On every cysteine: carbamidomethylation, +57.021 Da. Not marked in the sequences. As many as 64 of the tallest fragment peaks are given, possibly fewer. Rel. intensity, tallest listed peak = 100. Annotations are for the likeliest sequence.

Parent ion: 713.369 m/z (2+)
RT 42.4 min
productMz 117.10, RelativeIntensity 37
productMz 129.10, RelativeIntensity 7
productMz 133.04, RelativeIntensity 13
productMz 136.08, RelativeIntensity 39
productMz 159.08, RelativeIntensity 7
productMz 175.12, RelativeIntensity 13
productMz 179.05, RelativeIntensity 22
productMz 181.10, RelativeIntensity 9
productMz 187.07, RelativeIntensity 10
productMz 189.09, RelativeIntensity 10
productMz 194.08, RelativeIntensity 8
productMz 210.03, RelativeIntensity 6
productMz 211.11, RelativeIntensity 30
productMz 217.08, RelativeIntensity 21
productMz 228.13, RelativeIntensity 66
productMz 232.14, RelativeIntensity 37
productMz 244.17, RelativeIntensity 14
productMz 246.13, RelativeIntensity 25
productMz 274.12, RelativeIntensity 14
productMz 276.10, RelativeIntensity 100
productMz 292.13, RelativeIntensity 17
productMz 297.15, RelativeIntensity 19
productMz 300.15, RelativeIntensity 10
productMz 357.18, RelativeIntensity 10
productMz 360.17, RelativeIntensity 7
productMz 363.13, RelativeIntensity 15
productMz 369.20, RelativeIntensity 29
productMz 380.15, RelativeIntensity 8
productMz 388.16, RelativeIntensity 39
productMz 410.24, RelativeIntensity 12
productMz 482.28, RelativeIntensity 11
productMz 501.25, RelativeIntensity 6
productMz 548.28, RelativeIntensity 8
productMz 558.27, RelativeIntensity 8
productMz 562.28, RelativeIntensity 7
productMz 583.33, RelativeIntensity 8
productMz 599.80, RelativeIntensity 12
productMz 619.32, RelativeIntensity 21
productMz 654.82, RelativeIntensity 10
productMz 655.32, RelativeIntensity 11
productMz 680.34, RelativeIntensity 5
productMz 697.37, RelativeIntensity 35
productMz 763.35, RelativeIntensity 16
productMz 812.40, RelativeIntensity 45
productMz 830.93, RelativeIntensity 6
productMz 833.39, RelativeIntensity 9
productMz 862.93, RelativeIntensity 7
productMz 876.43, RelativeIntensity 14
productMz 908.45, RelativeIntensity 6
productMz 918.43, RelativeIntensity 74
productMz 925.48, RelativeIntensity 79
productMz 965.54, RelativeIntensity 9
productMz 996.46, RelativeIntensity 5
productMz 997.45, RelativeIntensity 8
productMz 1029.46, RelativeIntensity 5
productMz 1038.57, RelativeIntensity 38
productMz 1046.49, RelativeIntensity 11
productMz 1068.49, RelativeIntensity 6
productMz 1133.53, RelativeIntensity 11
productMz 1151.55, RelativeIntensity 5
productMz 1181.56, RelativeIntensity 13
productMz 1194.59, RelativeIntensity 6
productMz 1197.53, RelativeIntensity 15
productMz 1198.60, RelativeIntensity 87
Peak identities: {"175.12": "y1", "232.14": "y2", "369.20": "y3", "482.28": "y4", "583.33": "y5", "697.37": "y6", "812.40": "y7", "925.48": "y8", "1038.57": "y9", "1198.60": "y10", "599.80": "y10++", "228.13": "b2", "388.16": "b3", "501.25": "b4", "1194.59": "b10", "680.34": "y6-NH3", "908.45": "y8-NH3", "1181.56": "y10-NH3", "654.82": "y11-H2O++", "655.32": "y11-NH3++", "211.11": "b2-NH3", "360.17": "a3", "246.13": "int CI-CO", "274.12": "int CI", "133.04": "immonium C(cam)"}
Proposed peptide: VQCILDNTIHGR - 99%
Chemical formula: C59H100N20O19S; Backbone bonds with an ion: 10 of 11; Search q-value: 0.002; Source protein: COP9 signalosome complex subunit 2 (COPS2, A0A8D1PJA4); Protein's organism: Sus scrofa; Peptide ends: one end was not made by the enzyme; Order taken from the database: V1-Q2

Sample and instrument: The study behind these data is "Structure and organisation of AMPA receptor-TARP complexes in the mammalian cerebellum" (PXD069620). Source species: Sus scrofa domesticus. The sample: material: cerebellar synaptosome AMPA receptor complexes; treatment: GluA4 nanobody (Nb74) pull-down. Digestion was done with trypsin. The instrument was Q Exactive Plus, and the fragmentation method was HCD.